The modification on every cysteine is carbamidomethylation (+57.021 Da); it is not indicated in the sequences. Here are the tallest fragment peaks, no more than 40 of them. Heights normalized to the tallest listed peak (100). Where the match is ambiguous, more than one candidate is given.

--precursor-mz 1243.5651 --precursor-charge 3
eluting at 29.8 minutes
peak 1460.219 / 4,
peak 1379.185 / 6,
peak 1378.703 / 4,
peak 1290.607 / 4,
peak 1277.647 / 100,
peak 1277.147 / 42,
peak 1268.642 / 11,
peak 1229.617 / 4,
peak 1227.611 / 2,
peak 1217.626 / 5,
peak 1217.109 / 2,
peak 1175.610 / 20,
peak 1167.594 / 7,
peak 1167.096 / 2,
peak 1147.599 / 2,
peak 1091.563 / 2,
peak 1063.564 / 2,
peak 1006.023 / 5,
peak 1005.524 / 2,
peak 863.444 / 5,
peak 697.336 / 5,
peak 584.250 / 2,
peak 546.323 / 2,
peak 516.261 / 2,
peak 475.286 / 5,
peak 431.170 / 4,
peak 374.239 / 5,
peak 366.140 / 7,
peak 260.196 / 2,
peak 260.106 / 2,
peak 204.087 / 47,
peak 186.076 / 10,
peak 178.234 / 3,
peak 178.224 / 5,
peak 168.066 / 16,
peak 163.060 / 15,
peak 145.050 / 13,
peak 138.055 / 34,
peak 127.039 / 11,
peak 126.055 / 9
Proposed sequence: no peptide assigned

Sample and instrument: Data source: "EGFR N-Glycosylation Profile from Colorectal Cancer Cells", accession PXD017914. The sample originates from Homo sapiens. The digestion used trypsin. The spectra come from Orbitrap Fusion, and fragmentation was by HCD.